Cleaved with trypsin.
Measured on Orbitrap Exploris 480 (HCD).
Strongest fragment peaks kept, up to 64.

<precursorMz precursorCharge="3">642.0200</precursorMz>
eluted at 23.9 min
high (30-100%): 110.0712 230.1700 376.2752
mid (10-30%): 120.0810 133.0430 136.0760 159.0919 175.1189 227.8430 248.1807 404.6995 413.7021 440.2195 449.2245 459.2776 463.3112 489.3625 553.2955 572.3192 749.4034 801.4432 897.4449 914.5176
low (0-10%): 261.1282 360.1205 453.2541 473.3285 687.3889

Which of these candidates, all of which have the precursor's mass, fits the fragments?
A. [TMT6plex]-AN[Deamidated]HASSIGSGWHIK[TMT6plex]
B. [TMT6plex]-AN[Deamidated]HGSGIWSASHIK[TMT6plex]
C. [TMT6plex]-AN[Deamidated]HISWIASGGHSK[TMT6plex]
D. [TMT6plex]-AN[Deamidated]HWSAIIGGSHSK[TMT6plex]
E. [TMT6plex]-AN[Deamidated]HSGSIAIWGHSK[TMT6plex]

Candidate D. Matched fragment ions of the b and y series: 3 for A, 3 for B, 4 for C, 9 for D and 4 for E.

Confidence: fairly confident, 95%
Fragment assignments: 376.2752 = y1; 463.3112 = y2; 687.3889 = y4; 801.4432 = y6; 914.5176 = y7; 553.2955 = b3; 413.7021 = b5++; 897.4449 = b6; 449.2245 = b6++; 404.6995 = b5-H2O++; 440.2195 = b6-H2O++; 110.0712 = H immonium; 159.0919 = W immonium; 230.1700 = cleaved tag